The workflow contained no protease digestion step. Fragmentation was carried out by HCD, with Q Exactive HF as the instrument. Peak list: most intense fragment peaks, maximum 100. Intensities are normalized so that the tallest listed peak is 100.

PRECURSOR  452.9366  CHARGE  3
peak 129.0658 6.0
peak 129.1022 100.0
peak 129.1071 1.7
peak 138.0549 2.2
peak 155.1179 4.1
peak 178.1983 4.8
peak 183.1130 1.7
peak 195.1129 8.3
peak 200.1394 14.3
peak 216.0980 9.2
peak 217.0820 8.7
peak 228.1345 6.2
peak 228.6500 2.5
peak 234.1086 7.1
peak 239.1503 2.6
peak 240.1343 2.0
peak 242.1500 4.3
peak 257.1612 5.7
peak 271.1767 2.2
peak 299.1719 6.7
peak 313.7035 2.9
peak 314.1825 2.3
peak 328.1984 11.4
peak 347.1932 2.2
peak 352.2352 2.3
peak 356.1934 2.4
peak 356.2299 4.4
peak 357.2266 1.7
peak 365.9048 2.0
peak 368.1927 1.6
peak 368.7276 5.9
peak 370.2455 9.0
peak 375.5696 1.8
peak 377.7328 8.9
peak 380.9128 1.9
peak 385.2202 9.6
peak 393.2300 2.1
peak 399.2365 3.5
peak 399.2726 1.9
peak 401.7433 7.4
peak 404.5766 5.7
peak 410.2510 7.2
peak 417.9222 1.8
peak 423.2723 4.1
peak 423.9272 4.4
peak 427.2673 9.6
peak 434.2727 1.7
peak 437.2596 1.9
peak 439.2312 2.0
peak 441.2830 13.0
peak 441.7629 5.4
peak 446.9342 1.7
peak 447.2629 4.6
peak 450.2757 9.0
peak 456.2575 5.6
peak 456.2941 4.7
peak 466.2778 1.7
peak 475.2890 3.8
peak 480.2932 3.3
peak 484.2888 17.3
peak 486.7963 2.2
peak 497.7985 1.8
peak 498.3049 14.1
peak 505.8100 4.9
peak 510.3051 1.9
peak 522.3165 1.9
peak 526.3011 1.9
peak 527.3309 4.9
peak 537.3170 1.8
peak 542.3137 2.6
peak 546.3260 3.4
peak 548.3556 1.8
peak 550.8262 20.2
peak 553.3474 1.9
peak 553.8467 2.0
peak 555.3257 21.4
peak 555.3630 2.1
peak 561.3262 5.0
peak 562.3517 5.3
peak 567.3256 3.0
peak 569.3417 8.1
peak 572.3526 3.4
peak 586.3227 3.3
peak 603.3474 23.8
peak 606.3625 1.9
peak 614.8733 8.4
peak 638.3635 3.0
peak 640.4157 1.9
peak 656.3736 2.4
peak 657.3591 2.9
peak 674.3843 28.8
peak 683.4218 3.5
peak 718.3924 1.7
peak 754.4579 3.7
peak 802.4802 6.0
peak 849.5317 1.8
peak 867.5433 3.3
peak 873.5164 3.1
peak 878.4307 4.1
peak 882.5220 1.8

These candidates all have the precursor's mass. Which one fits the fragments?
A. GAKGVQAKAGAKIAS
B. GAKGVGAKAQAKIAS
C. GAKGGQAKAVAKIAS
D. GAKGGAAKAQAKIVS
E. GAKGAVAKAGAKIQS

E (GAKGAVAKAGAKIQS).

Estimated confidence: 99%
Fragment assignments: {"y2 +QS": 234.1086, "y3 +I": 347.1932, "y4 +K": 475.2890, "y5 +A": 546.3260, "y6 +G": 603.3474, "y7 +A": 674.3843, "y8 +K": 802.4802, "y8^2": 401.7433, "y9 +A": 873.5164, "y9^2": 437.2596, "y10^2 +V": 486.7963, "y11^2 +A": 522.3165, "y12^2 +G": 550.8262, "y13^2 +K": 614.8733, "y13^3": 410.2510, "b2 +GA": 129.0658, "b3 +K": 257.1612, "b4 +G": 314.1825, "b5 +A": 385.2202, "b6 +V": 484.2888, "b7 +A": 555.3257, "b8 +K": 683.4218, "b9 +A": 754.4579, "b9^2": 377.7328, "b11 +GA": 882.5220, "b11^2": 441.7629, "b12^2 +K": 505.8100, "b13^2 +I": 562.3517, "y2-H2O": 216.0980, "y2-NH3": 217.0820, "y6-NH3": 586.3227, "y7-H2O": 656.3736, "y7-NH3": 657.3591, "y8-NH3^2": 393.2300, "y12-NH3^2": 542.3137, "y13-NH3^2": 606.3625, "b3-H2O": 239.1503, "b3-NH3": 240.1343, "b5-NH3": 368.1927, "b6-H2O": 466.2778, "b7-H2O": 537.3170, "b9-H2O^2": 368.7276, "b13-H2O^2": 553.3474, "a5": 357.2266, "a6": 456.2941, "a7": 527.3309, "precursor-H2O^3": 446.9342, "precursor-NH3^3": 447.2629, "internal AK": 200.1394, "internal GAV": 228.1345, "internal IQ": 242.1500, "internal AKA": 271.1767, "internal GAVA": 299.1719, "internal AKGA": 328.1984, "internal KGAV": 356.2299, "internal KIQ": 370.2455, "internal AKIQ": 441.2830, "b13-H2O^2 isotope": 553.8467}